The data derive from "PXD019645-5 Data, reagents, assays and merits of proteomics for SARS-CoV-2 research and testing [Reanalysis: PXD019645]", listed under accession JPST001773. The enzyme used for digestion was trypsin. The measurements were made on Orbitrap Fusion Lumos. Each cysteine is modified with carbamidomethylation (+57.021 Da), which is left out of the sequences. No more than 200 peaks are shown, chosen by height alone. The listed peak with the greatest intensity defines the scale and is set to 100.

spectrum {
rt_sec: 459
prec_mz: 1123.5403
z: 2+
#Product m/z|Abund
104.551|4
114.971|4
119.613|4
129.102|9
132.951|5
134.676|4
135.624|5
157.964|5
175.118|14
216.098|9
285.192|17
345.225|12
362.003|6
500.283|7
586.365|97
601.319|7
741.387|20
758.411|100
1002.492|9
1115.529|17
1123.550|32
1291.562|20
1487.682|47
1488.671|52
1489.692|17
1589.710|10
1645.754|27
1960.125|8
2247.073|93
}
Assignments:
175.118: y1
216.098: SQ internal
285.192: b3
345.225: y3
500.283: b5
586.365: y6
601.319: b6
741.387: b8-H2O
758.411: y8
1002.492: y10
1115.529: b11
1291.562: y12
1487.682: y14
1488.671: b14
1645.754: y16
Top candidate: KGVSQTGTPVCEEDGDAGLGIR
ID confidence: 99%
Chemical formula: C91H152N28O36S | Calculated monoisotopic mass: 2245.0645 Da | Error: +0.7 ppm | Share of listed intensity explained: 69% | Cleavages seen: 11 of 21 | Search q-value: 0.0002 | Observed mass: 2245.066 Da | Residues the ladder does not order: K1-V3, S4-Q5, G7-T8, P9-V10, E13-D14, G15-D16, A17-L19, G20-I21